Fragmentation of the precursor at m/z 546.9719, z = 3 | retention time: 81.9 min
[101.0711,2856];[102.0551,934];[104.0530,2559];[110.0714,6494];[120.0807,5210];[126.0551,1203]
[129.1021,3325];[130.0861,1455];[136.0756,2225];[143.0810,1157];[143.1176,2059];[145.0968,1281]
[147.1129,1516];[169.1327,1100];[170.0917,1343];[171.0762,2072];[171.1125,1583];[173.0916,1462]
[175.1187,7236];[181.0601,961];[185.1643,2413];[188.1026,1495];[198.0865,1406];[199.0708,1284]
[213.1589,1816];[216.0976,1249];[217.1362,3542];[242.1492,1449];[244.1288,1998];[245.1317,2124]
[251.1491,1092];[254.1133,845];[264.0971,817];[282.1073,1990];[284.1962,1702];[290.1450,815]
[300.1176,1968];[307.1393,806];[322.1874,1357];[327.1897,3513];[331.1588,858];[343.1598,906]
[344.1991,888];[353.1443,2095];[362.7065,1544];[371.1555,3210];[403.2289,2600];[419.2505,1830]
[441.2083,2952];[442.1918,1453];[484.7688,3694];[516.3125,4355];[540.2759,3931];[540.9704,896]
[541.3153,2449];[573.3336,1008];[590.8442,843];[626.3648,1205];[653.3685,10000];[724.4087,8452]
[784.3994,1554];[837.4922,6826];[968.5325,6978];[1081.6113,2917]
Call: QSTAAVIMLAHLLDR
P(correct): 99%
Also possible: none
Modified residues: none
Chemical formula: C71H123N21O21S
Precursor mass error: +1.0 ppm
Cleavages seen: 12 of 14
Measured neutral mass: 1637.894 Da
Order taken from the database: Q1-S2, T3-A4
What each peak is:
[101.0711,2856] (a1);[102.0551,934] (unassigned);[104.0530,2559] (imm. M);[110.0714,6494] (imm. H);[120.0807,5210] (unassigned);[126.0551,1203] (unassigned)
[129.1021,3325] (unassigned);[130.0861,1455] (unassigned);[136.0756,2225] (unassigned);[143.0810,1157] (internal AA);[143.1176,2059] (internal AV-CO);[145.0968,1281] (internal TA-CO)
[147.1129,1516] (unassigned);[169.1327,1100] (unassigned);[170.0917,1343] (unassigned);[171.0762,2072] (unassigned);[171.1125,1583] (internal AV);[173.0916,1462] (internal TA)
[175.1187,7236] (y1);[181.0601,961] (unassigned);[185.1643,2413] (internal VI-CO);[188.1026,1495] (a2);[198.0865,1406] (b2-H2O);[199.0708,1284] (b2-NH3)
[213.1589,1816] (internal VI);[216.0976,1249] (b2);[217.1362,3542] (internal IM-CO);[242.1492,1449] (internal AAV);[244.1288,1998] (internal TAA);[245.1317,2124] (internal IM)
[251.1491,1092] (internal HL);[254.1133,845] (unassigned);[264.0971,817] (unassigned);[282.1073,1990] (unassigned);[284.1962,1702] (internal AVI);[290.1450,815] (y2)
[300.1176,1968] (b3-NH3);[307.1393,806] (unassigned);[322.1874,1357] (internal LAH);[327.1897,3513] (y5 2+);[331.1588,858] (internal STAA);[343.1598,906] (unassigned)
[344.1991,888] (internal VIM);[353.1443,2095] (unassigned);[362.7065,1544] (y6 2+);[371.1555,3210] (b4-NH3);[403.2289,2600] (y3);[419.2505,1830] (y7 2+)
[441.2083,2952] (b5-H2O);[442.1918,1453] (b5-NH3);[484.7688,3694] (y8 2+);[516.3125,4355] (y4);[540.2759,3931] (b6-H2O);[540.9704,896] (precursor-H2O 3+)
[541.3153,2449] (y9 2+);[573.3336,1008] (unassigned);[590.8442,843] (y10 2+);[626.3648,1205] (y11 2+);[653.3685,10000] (y5);[724.4087,8452] (y6)
[784.3994,1554] (b8-H2O);[837.4922,6826] (y7);[968.5325,6978] (y8);[1081.6113,2917] (y9)

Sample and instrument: The analysed material came from Drosophila melanogaster. Digestion was done with trypsin. Mass spectrometer Q Exactive, fragmentation HCD.